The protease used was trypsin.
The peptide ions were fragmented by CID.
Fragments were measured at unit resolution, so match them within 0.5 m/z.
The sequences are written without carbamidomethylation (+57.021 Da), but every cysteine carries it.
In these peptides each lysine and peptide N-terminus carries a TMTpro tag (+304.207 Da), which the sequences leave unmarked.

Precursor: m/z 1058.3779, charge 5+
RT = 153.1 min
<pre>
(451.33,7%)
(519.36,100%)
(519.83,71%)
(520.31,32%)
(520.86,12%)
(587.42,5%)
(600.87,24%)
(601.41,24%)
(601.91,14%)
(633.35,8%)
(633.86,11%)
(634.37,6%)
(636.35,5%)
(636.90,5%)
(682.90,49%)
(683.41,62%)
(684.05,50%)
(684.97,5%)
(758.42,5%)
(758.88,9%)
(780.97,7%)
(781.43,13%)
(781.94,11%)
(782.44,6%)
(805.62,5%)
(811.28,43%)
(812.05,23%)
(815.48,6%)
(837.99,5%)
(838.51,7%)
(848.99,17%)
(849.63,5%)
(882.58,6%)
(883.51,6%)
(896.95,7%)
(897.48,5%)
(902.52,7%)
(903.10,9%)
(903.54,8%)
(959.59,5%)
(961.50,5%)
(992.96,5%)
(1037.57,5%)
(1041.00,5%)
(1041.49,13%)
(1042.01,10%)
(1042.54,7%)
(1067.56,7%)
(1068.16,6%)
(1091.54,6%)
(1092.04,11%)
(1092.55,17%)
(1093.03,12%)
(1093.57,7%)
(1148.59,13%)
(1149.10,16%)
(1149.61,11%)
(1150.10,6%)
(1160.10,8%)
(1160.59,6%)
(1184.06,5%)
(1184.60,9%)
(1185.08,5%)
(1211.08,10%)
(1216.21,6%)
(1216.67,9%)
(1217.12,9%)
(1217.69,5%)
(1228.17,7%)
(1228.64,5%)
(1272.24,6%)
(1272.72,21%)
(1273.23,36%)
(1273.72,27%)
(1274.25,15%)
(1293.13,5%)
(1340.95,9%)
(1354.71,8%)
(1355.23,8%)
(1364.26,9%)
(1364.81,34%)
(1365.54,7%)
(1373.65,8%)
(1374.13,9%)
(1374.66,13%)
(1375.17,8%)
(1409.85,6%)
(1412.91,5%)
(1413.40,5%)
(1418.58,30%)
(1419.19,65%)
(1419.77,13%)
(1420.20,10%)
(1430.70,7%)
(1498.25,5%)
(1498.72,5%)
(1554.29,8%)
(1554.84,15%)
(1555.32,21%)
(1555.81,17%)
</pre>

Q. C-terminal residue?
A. Lysine, i.e. K.

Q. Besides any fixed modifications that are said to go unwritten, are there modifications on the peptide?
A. Nope.

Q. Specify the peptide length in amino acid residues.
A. It contains 36 residues.

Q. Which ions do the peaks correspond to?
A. 451.33 -> y1, 519.36 -> y4²⁺, 600.87 -> y5²⁺, 683.41 -> b7²⁺, 1037.57 -> y4, 1272.72 -> b18²⁺, 1364.26 -> y18-H2O²⁺, 1364.81 -> b7, 1418.58 -> b20²⁺, 1554.29 -> b23²⁺

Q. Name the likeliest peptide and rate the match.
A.
* KNPFGLVPVLENSQGQLIYESAITCEYLDEAYPGKK (near certain)

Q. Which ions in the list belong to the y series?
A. y1, y4 and y5.

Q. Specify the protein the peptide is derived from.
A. Glutathione S-transferase omega-1 (GSTO1, P78417), residues 66 to 101.